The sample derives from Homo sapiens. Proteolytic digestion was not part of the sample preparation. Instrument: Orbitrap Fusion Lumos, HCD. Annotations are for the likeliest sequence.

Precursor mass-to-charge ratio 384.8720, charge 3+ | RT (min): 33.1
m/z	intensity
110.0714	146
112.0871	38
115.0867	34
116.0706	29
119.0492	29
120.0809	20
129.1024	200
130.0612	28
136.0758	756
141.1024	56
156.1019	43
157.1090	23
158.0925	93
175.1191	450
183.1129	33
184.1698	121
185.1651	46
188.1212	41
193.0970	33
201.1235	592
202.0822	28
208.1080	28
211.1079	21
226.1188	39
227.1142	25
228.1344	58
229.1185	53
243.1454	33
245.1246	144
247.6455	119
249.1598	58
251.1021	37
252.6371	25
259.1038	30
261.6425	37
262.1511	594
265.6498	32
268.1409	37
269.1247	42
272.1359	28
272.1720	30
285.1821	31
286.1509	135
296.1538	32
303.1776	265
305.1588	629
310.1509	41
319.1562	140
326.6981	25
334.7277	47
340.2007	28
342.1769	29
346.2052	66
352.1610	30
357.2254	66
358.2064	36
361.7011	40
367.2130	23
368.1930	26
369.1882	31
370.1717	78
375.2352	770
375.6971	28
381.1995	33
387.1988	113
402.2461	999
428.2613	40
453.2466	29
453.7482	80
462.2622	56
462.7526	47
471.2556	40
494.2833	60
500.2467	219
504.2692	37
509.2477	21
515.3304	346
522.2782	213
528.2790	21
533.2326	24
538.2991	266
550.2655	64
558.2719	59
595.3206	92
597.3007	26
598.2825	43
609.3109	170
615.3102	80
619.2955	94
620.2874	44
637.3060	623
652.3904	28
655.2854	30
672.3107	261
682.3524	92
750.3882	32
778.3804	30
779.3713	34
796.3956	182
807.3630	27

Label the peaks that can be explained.
175.1191: y1
262.1511: y2
375.2352: y3
188.1212: y3++
538.2991: y4
595.3206: y5
682.3524: y6
796.3956: y7
462.7526: y8++
229.1185: b2
471.2556: b4
615.3102: b6
778.3804: b7
157.1090: y1-H2O
158.0925: y1-NH3
245.1246: y2-NH3
357.2254: y3-H2O
358.2064: y3-NH3
779.3713: y7-NH3
453.7482: y8-H2O++
211.1079: b2-H2O
453.2466: b4-H2O
597.3007: b6-H2O
598.2825: b6-NH3
201.1235: a2
202.0822: int. NS
243.1454: int. KN
259.1038: int. NSG
387.1988: int. KNSG
112.0871: Imm-R-NH3
136.0758: Imm-Y

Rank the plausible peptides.
DIKNSGYISR
Estimated confidence: 0.99
Close rivals: nothing close

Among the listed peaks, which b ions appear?
b2, b4, b6 and b7.